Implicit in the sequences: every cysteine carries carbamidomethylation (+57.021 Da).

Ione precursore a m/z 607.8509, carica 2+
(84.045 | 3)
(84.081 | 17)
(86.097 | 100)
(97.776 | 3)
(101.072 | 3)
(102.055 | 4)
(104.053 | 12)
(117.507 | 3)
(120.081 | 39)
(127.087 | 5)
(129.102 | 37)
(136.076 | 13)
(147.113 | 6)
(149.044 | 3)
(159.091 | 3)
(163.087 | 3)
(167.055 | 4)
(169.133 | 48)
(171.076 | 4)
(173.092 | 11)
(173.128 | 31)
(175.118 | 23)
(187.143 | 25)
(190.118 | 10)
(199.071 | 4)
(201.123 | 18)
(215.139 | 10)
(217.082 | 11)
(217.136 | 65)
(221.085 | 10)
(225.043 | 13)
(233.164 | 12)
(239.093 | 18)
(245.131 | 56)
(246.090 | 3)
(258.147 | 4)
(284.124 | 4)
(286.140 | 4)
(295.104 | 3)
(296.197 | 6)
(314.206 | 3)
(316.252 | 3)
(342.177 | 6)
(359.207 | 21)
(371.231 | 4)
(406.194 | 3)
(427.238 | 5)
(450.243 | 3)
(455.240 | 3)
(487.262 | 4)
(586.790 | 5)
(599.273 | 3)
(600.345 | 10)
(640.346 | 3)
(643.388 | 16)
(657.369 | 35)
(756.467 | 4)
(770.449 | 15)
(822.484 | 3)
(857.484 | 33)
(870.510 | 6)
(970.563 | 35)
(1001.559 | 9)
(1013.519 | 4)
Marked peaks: y1 +R at 175.118; y3 +PS at 359.207; y4 +Q at 487.262; y5 +L at 600.345; y6 +G at 657.369; y7 +L at 770.449; y8 +S at 857.484; y9 +L at 970.563; b2 +LM at 245.131; y3-NH3 at 342.177; y6-NH3 at 640.346; b4-H2O at 427.238; a2 at 217.136; internal LS-CO at 173.128; internal LS at 201.123; internal SLG at 258.147; internal LSL-H2O at 296.197; internal LSL at 314.206; internal LSLG at 371.231; immonium Q-NH3 at 84.045; immonium L/I at 86.097; immonium Q at 101.072; immonium M at 104.053
Matches:
* LMLSLGLQPSR: 99%
Molecular formula: C53H95N15O15S; Precursor error: +1.6 ppm; Matched intensity: 56%; Backbone bonds with an ion: 8 of 10; Protein match: Pentatricopeptide repeat-containing protein 1, mitochondrial (PTCD1, O75127); Protein positions: 309-319; Precursor neutral mass: 1213.687 Da; Residues whose order the peaks leave open: L1-M2, P9-S10

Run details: The sample material stems from Homo sapiens. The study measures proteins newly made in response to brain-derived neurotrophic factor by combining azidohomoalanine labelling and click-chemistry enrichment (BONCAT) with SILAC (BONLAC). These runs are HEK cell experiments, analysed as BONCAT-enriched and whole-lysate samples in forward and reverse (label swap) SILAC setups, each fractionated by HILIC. Experimental condition: material: cultured cells; fraction: HILIC fraction 10. The peptides come from proteins digested with trypsin. Fragment ions were generated by HCD.